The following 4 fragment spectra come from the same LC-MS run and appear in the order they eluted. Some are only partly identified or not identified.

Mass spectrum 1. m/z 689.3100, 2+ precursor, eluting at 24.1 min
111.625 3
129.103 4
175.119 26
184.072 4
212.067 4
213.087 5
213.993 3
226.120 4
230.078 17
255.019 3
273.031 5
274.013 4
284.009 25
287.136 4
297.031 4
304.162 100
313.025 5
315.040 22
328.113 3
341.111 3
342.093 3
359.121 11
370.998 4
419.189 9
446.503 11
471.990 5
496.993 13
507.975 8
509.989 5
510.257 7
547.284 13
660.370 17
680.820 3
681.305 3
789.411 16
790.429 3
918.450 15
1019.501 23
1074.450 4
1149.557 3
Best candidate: N[+0.9840]NETEEIKDER
Reliability: 60%
Alternatives: NN[+0.9840]ETEEIKDER (confidence 40%)
Fragment assignments, taking the likeliest candidate: [(175.119, "y1"), (212.067, "b2-H2O"), (230.078, "b2"), (287.136, "y2-NH3"), (304.162, "y2"), (341.111, "b3-H2O"), (342.093, "b3-NH3"), (359.121, "b3"), (419.189, "y3"), (510.257, "y8 2+"), (547.284, "y4"), (660.370, "y5"), (789.411, "y6"), (918.450, "y7"), (1019.501, "y8")]

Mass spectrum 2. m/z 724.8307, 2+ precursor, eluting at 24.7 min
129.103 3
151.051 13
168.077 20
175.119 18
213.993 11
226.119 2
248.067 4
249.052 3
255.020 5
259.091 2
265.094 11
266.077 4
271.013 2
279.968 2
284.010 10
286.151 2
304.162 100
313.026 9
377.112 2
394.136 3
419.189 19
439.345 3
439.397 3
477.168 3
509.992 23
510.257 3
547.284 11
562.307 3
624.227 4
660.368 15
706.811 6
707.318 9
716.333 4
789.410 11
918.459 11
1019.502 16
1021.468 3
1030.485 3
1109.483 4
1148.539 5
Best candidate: AN[+0.9840]NETEEIKDER
Reliability: 50%
Alternatives: ANN[+0.9840]ETEEIKDER (confidence 45%)
Fragment assignments, taking the likeliest candidate: [(175.119, "y1"), (259.091, "int EE"), (286.151, "y2-H2O"), (304.162, "y2"), (419.189, "y3"), (510.257, "y8 2+"), (547.284, "y4"), (660.368, "y5"), (789.410, "y6"), (918.459, "y7"), (1019.502, "y8"), (1148.539, "y9")]

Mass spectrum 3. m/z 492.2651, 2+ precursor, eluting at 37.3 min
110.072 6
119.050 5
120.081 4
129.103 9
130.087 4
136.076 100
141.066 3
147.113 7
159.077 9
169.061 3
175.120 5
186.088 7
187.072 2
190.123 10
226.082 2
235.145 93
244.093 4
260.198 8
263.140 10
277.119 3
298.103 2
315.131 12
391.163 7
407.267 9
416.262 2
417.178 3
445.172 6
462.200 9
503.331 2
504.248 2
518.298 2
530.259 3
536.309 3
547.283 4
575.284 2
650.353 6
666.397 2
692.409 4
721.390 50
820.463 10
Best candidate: YVANEFLK
Reliability: 99%
Precursor mass error: +3.3 ppm; Intensity explained: 83%
Fragment assignments: [(120.081, "imm. F"), (129.103, "y1-H2O"), (130.087, "y1-NH3"), (136.076, "imm. Y"), (147.113, "y1"), (186.088, "int AN"), (226.082, "int NE-H2O"), (235.145, "a2"), (244.093, "int NE"), (260.198, "y2"), (263.140, "b2"), (277.119, "int EF"), (315.131, "int ANE"), (391.163, "int NEF"), (407.267, "y3"), (462.200, "int ANEF"), (504.248, "int NEFL"), (518.298, "y4-H2O"), (536.309, "y4"), (650.353, "y5"), (721.390, "y6"), (820.463, "y7")]

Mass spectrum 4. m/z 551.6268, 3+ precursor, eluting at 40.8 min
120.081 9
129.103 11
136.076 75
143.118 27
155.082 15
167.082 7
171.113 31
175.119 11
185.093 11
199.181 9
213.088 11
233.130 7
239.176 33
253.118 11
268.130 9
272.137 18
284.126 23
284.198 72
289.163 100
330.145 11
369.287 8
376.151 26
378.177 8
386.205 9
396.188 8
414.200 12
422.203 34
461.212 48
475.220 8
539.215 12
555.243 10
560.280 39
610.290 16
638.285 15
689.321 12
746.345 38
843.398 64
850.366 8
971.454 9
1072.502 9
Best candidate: GLLLPSTGAPGEVGDNR
Reliability: 99%
Precursor mass error: +3.4 ppm; Intensity explained: 66%
Fragment assignments: [(143.118, "a2"), (155.082, "int PG"), (167.082, "int PS-H2O"), (171.113, "b2"), (175.119, "y1"), (185.093, "int PS"), (272.137, "y2-NH3"), (284.126, "int PGE"), (284.198, "b3"), (289.163, "y2"), (414.200, "int PSTGA"), (422.203, "y8 2+"), (461.212, "y4"), (555.243, "int PGEVGD"), (560.280, "y5"), (689.321, "y6"), (746.345, "y7"), (843.398, "y8"), (971.454, "y10"), (1072.502, "y11")]

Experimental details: Origin (species): Homo sapiens. Fragmentation | HCD.